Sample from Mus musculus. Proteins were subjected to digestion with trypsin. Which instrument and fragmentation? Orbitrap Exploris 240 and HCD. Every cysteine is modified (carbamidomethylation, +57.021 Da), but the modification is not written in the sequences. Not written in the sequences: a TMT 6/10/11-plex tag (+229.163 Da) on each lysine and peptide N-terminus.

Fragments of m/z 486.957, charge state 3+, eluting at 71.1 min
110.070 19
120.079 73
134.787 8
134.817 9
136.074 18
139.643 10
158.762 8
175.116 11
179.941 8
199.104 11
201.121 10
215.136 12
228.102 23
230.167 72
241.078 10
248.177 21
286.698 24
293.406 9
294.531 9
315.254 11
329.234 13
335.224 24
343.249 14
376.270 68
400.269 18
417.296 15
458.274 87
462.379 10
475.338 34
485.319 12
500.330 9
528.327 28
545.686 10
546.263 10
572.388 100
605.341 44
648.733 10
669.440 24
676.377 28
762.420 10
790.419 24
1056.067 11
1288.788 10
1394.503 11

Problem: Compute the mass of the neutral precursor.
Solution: Computed: 1457.849 Da. Method: (m/z − 1.00728) × 3.

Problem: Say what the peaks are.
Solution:
376.270: y1 +K
475.338: y2 +V
572.388: y3 +P
286.698: y3²⁺
669.440: y4 +P
335.224: y4²⁺
343.249: b1 +L
458.274: b2 +N[+0.9840]
605.341: b3 +F
676.377: b4 +A
790.419: b5 +N
315.254: a1
762.420: a5
120.079: Imm-F
230.167: cleaved tag

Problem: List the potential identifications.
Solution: LN[+0.9840]FANPPVK 99%

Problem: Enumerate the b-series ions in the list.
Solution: b1, b2, b3, b4 and b5.